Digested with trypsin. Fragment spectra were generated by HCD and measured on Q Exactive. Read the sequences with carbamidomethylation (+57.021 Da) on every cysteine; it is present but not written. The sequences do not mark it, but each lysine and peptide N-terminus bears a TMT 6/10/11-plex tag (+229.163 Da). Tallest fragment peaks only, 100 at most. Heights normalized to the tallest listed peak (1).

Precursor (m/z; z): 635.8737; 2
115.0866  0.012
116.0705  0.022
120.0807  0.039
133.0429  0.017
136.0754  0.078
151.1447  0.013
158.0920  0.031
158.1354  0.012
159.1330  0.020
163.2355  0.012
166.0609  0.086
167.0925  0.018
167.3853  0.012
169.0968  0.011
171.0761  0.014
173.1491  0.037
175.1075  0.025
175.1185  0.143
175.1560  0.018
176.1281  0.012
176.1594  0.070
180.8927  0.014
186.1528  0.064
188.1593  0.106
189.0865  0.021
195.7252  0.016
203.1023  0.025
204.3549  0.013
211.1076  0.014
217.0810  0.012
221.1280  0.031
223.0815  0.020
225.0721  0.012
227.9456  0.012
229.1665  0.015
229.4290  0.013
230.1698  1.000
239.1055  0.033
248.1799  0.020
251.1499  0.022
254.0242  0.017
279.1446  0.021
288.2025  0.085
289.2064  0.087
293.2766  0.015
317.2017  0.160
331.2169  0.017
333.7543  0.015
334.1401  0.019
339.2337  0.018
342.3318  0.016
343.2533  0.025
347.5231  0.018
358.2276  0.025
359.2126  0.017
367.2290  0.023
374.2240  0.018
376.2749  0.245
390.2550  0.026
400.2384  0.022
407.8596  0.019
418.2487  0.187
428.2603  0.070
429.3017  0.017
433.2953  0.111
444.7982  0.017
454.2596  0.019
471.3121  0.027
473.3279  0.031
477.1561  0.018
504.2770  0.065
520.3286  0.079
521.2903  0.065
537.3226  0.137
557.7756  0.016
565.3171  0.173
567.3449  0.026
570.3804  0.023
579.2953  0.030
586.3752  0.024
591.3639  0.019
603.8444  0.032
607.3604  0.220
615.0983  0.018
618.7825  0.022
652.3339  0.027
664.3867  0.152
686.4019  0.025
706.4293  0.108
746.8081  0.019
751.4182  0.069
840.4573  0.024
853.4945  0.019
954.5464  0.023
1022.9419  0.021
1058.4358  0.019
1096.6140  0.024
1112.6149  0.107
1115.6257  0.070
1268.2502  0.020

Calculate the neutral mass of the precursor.
1269.733 Da [(m/z − 1.00728) × 2].

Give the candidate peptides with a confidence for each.
* STFVSSGK	99%

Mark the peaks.
376.2749  y(1)
433.2953  y(2)
520.3286  y(3)
607.3604  y(4)
706.4293  y(5)
853.4945  y(6)
954.5464  y(7)
317.2017  b(1)
418.2487  b(2)
565.3171  b(3)
664.3867  b(4)
751.4182  b(5)
400.2384  b(2)-H2O
289.2064  a(1)
390.2550  a(2)
537.3226  a(3)
120.0807  immonium F
230.1698  intact tag

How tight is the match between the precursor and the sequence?
Using the theoretical m/z of 635.8740, one obtains an error of -0.5 ppm.

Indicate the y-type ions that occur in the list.
y1, y2, y3, y4, y5, y6 and y7.

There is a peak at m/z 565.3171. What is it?
The peak at m/z 565.3171 comes from b(3), that is, the first 3 residues (STF), charge 1+.

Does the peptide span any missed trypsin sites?
There are none.